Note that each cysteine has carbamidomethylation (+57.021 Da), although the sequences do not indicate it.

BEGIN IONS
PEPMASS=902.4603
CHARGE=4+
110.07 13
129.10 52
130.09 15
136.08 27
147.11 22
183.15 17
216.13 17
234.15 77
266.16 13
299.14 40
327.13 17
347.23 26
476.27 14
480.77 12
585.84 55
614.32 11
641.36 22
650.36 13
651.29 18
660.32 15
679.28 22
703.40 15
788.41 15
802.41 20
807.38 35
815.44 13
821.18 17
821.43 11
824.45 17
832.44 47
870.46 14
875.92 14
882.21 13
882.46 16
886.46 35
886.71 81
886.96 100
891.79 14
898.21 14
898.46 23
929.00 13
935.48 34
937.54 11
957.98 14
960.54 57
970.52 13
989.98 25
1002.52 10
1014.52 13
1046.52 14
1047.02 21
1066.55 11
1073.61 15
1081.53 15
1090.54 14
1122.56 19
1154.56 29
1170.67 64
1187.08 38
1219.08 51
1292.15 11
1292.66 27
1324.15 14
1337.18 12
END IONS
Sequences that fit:
1. YYSQHKKPLFSSHM[Oxidation]LDLSEEPIKENIEISK, probability 0.99
Mods: oxidation on M14
Formula: C162H252N40O51S
Precursor mass error: +1.2 ppm
Bonds covered: 18 of 29
Measured neutral mass: 3605.812 Da
Annotated peaks: 110.07 Imm-H, 129.10 y1-H2O+, 130.09 y1-NH3+, 136.08 Imm-Y, 147.11 y1+, 216.13 y2-H2O+, 234.15 y2+, 266.16 int(HK), 299.14 a2+, 327.13 b2+, 347.23 y3+, 476.27 y4+, 480.77 y8++, 585.84 y10++, 641.36 y11-H2O++, 650.36 y11++, 651.29 a5+, 660.32 b16+++, 679.28 b5+, 703.40 y6+, 802.41 b13++, 807.38 b6+, 832.44 y7+, 875.92 b14++, 886.46 p-CH4SO++++, 886.71 p-CH4SO++++ M+1, 886.96 p-CH4SO++++ M+2, 898.21 p-NH3++++, 898.46 p-NH3++++ M+1, 929.00 y16++, 935.48 b7+, 960.54 y8+, 970.52 y17-CH4SO++, 989.98 b16++, 1002.52 y17++, 1014.52 b8-H2O+, 1046.52 b17++, 1047.02 b17++ M+1, 1073.61 y9+, 1081.53 b18-NH3++, 1154.56 b19++, 1170.67 y10+, 1219.08 b20++, 1324.15 b22++

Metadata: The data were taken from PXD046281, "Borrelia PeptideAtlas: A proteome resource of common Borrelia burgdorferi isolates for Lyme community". Biological source: Borreliella burgdorferi. Sample conditions: run type: fraction series; strain: B31-5A4; extract: total proteome, high pH reversed-phase fractionation; fraction: fraction 7.